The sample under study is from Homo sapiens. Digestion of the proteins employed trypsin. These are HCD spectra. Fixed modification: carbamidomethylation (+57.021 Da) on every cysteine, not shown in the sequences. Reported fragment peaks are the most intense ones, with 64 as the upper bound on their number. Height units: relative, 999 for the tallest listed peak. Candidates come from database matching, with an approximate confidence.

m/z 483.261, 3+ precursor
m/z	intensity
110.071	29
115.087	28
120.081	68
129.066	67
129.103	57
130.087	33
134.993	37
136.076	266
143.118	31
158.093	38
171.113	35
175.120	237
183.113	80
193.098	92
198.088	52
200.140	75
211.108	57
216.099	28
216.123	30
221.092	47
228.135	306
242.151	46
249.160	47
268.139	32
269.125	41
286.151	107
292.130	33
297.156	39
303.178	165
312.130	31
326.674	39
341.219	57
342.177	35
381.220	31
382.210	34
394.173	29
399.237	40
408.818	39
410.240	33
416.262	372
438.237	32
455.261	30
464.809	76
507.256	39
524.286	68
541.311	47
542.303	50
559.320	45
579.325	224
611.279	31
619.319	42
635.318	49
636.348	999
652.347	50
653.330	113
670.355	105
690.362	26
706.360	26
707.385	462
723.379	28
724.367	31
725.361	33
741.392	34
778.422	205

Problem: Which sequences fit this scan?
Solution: INLGGSQAAGYLQR (confidence 99%)

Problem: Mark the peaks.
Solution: 175.120: y1 +R | 303.178: y2 +Q | 416.262: y3 +L | 579.325: y4 +Y | 636.348: y5 +G | 707.385: y6 +A | 778.422: y7 +A | 228.135: b2 +IN | 341.219: b3 +L | 455.261: b5 +GG | 670.355: b7 +SQ | 741.392: b8 +A | 158.093: y1-NH3 | 286.151: y2-NH3 | 399.237: y3-NH3 | 619.319: y5-NH3 | 690.362: y6-NH3 | 211.108: b2-NH3 | 438.237: b5-NH3 | 524.286: b6-H2O | 652.347: b7-H2O | 653.330: b7-NH3 | 723.379: b8-H2O | 724.367: b8-NH3 | 200.140: a2 | 129.066: int. AG | 143.118: int. LG-CO | 171.113: int. LG | 193.098: int. GY-CO | 198.088: int. SQ-H2O | 216.099: int. SQ | 221.092: int. GY | 242.151: int. LQ | 292.130: int. AGY | 342.177: int. NLGG | 136.076: imm(Y)

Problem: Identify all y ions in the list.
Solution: y1, y2, y3, y4, y5, y6 and y7.

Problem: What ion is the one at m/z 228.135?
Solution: That peak, m/z 228.135, is b2: the first 2 residues (IN), charge 1+.

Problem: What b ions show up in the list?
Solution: b2, b3, b5, b7 and b8.